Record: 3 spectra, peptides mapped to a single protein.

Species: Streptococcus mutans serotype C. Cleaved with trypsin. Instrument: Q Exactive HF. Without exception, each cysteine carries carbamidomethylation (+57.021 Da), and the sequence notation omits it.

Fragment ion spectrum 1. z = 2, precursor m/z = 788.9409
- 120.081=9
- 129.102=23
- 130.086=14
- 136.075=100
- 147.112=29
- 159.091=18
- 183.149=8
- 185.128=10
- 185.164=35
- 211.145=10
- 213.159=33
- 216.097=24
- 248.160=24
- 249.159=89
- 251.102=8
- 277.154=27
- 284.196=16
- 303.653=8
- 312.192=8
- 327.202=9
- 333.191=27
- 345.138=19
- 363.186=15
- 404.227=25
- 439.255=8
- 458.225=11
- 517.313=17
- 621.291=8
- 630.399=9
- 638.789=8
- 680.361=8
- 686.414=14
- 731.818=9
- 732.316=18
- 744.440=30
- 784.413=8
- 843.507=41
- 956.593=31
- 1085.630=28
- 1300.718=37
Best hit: IYSQEIVNLLAWK, almost certain, 99%
Labelled peaks: y1-18 129.102, y1-17 130.086, imm. Y 136.075, y1 147.112, imm. W 159.091, internal LA 185.128, internal IV-28 185.164, internal IV 213.159, internal SQ 216.097, a2 249.159, internal YS 251.102, b2 277.154, internal IVN 327.202, y2 333.191, internal SQE 345.138, y3 404.227, internal SQEI 458.225, y4 517.313, b5 621.291, y5 630.399, y6 744.440, y7 843.507, y8 956.593, y9 1085.630, y11 1300.718

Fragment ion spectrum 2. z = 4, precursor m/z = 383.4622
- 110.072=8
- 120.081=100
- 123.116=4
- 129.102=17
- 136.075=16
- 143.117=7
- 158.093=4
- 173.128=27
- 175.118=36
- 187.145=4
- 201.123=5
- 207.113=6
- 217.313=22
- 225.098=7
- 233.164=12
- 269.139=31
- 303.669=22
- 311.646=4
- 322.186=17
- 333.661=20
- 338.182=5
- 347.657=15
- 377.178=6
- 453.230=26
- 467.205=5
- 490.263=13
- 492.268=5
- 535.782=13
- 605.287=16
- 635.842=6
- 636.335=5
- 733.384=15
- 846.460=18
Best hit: LFSLSHLKDLSDR, almost certain, 99%
Labelled peaks: imm. H 110.072, imm. F 120.081, y1-17 158.093, internal SL-28 173.128, y1 175.118, internal SL 201.123, internal SH 225.098, a2 233.164, internal LSH 338.182, y3 377.178, y4 490.263, y8(2+) 492.268, y9(2+) 535.782, y5 605.287, y11(2+) 635.842, y6 733.384, y7 846.460

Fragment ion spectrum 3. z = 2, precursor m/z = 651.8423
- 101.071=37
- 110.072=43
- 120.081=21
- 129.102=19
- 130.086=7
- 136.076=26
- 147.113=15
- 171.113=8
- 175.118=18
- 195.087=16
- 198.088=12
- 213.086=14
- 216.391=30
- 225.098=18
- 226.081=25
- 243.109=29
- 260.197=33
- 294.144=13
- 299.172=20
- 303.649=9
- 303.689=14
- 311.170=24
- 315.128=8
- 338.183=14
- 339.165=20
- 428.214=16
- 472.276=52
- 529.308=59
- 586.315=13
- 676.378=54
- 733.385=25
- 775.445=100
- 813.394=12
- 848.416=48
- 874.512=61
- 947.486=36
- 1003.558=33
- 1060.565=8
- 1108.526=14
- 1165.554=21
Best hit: QNIVDFNPDLK, highly likely, 90%
Labelled peaks: a1 101.071, imm. F 120.081, y1-18 129.102, y1-17 130.086, y1 147.113, b2-18 225.098, b2-17 226.081, b2 243.109, y2 260.197, b3-18 338.183, b3-17 339.165, y4 472.276, y5 586.315, y6 733.385, b7-18 813.394, y7 848.416, y8 947.486, y9 1060.565
Another precursor seems to contribute: LGQEVVFPGVTR (2+), giving b2 171.113, y1 175.118, b3 299.172, b4 428.214, y5 529.308, y6 676.378, y7 775.445, y8 874.512, y9 1003.558

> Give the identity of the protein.
Dynamin N-terminal domain-containing protein (SMU_682, Q8DV34).

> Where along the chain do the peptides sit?
LFSLSHLKDLSDR (565-577), QNIVDFNPDLK (802-812), IYSQEIVNLLAWK (837-849).

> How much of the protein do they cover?
Of the 852 residues in the protein, the peptides cover 37, or 4%.